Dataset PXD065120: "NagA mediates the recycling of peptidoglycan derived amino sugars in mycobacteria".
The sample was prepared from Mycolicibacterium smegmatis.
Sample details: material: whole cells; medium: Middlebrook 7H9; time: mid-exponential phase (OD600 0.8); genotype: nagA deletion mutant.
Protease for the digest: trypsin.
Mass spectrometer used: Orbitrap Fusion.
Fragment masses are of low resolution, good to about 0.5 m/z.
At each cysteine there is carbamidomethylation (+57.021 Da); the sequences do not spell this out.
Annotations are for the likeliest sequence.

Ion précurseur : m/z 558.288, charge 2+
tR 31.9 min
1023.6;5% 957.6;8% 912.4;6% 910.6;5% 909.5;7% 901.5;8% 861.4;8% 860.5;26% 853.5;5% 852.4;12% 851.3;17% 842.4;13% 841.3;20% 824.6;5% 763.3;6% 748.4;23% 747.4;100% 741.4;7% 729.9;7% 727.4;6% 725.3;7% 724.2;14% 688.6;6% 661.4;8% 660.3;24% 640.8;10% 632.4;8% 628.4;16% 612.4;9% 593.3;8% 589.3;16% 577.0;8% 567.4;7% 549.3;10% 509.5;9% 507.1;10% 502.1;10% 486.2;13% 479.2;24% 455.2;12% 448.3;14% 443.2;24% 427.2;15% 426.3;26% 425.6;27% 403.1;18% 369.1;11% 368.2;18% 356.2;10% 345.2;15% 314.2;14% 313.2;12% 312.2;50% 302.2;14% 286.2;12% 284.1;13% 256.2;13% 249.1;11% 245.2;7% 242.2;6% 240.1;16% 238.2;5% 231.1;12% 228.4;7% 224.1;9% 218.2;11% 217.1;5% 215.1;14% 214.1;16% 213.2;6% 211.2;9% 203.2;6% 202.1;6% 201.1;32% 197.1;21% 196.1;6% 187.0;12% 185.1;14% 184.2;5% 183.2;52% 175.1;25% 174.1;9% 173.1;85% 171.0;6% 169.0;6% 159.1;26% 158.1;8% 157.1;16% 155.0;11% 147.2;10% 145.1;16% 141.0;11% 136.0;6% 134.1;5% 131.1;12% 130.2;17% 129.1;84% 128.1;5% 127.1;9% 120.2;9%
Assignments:
747.4,y7
860.5,y8
159.1,b2
175.1,y1
443.2,y4-NH3
660.3,y6
748.4,y7 iso1
589.3,y5
345.2,y3
256.2,b3
141.0,b2-H2O
549.3,p-H2O^2
861.4,y8 iso1
957.6,y9
661.4,y6 iso1
238.2,b3-H2O
Putative peptide: TGPISAEDVAR
Estimated confidence: high
Backbone bonds with an ion: 7 of 10; Precursor neutral mass: 1114.561 Da